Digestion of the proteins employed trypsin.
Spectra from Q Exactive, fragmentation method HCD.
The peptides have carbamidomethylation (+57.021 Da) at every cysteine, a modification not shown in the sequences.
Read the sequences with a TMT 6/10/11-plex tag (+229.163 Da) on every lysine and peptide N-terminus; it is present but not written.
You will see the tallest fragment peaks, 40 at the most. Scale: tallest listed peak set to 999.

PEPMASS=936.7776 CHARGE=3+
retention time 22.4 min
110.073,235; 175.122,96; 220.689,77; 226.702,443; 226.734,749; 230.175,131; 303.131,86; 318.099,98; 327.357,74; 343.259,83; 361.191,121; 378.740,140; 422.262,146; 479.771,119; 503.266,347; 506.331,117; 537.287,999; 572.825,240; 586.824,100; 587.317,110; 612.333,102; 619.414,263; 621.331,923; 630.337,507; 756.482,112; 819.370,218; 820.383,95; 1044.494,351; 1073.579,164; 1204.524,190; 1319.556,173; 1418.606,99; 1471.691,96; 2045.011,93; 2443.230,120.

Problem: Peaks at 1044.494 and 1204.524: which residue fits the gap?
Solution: Gap: 160.030 | Match: cysteine (C) with carbamidomethylation | Residue mass: 160.031

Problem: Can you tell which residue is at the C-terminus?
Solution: R (arginine).

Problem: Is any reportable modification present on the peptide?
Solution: None to report.

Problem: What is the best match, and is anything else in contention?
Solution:
  IYLHSDDVSMVDCPQGSGDAAGER: 0.99

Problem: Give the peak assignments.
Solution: imm. H 110.073, y1 175.122, tag ion 230.175, SDD internal 318.099, b1 343.259, y3 361.191, b4^2+ 378.740, b5^2+ 422.262, b6^2+ 479.771, y5 503.266, b2 506.331, b7^2+ 537.287, b8^2+ 586.824, b8^2+ 13C 587.317, b3 619.414, b9-H2O^2+ 621.331, b9^2+ 630.337, b4 756.482, y9 819.370, y9 13C 820.383, y11 1044.494, b7 1073.579, y12 1204.524, y13 1319.556, y14 1418.606

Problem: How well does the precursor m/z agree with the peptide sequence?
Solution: The expected m/z is 936.7637, making the error +14.8 ppm.

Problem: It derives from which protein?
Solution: (thale cress) hypothetical protein (AT9943_LOCUS14298, A0A7G2EWY5), residues 278 to 301 (other genes whose proteins hold it: 5).

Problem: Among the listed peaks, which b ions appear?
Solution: b1, b2, b3, b4, b5, b6, b7, b8 and b9.